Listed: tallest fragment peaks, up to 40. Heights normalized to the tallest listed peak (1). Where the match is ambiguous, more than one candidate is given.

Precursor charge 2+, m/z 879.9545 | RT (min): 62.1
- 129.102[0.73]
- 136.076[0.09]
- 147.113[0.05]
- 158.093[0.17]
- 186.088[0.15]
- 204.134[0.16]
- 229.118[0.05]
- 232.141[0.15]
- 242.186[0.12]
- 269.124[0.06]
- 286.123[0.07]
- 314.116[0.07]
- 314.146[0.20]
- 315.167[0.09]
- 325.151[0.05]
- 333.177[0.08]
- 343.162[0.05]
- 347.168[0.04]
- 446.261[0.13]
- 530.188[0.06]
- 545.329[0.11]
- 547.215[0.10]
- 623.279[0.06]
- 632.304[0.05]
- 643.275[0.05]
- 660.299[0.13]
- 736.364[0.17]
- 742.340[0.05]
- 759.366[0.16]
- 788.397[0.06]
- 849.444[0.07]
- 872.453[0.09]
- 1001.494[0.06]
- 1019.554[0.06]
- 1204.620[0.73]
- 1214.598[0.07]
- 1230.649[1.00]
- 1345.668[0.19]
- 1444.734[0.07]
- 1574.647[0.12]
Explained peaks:
mz,ion
1204.620,y11
129.102,y1-H2O
204.134,y2
660.299,internal PGDNYI
446.261,y4
545.329,y5
547.215,internal PGDNY
315.167,y3-H2O
136.076,Imm-Y
333.177,y3
286.123,a3
314.116,b3
1214.598,b11
147.113,y1
Best match: C[+39.9949]GILKPGDNYIVLEGK (confidence 0.40); alternatively something else (confidence 0.60)

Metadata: The sample under study is from Schistosoma mansoni. Experimental condition: material: esophageal fragment; time: adult, 45 days after mouse infection. The proteins had been digested by trypsin.